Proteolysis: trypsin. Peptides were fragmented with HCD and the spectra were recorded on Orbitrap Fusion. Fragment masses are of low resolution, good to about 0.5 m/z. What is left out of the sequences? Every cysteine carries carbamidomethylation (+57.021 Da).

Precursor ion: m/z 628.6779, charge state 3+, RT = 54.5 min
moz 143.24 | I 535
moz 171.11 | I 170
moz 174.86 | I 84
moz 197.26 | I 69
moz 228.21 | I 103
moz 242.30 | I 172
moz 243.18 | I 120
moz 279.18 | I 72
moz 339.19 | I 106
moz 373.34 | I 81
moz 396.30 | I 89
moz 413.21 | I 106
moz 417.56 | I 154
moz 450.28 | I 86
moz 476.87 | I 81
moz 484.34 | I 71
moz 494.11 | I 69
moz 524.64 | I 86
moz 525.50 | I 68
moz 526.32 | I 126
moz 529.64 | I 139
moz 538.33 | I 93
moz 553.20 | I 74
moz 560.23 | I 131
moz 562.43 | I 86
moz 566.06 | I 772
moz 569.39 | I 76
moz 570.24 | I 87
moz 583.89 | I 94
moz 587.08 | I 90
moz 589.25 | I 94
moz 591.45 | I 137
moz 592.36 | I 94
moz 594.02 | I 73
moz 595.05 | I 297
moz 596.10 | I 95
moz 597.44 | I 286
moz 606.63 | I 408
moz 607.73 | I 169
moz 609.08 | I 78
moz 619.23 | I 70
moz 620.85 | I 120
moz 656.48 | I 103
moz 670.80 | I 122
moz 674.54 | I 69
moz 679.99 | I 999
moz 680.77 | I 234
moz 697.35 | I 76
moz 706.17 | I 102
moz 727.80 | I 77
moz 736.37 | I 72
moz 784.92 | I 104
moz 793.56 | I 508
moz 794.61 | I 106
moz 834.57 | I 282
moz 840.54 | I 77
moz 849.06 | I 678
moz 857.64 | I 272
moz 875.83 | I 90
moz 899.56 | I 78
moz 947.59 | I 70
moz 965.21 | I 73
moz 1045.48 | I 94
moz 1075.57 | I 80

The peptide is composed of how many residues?
The peptide is 17 residues long.

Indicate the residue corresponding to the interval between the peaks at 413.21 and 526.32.
For a gap of 113.11, the match is leucine or isoleucine (L/I), with residue mass 113.08.

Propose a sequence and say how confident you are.
AVQNIGLLQLKDEEASR 99%

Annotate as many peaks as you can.
679.99 → y12++
143.24 → a2
793.56 → y14++
595.05 → y10++
857.64 → y15++
171.11 → b2
526.32 → b5
413.21 → b4
538.33 → y9++
1075.57 → y9
736.37 → y13++
947.59 → y8

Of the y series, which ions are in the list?
y8, y9, y10, y12, y13, y14 and y15.

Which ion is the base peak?
Ion: y12++. m/z: 679.99. Corresponds to the last 12 residues (GLLQLKDEEASR), charge 2+.

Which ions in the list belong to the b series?
b2, b4 and b5.

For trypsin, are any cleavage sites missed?
Yes: after K11 (1 in all).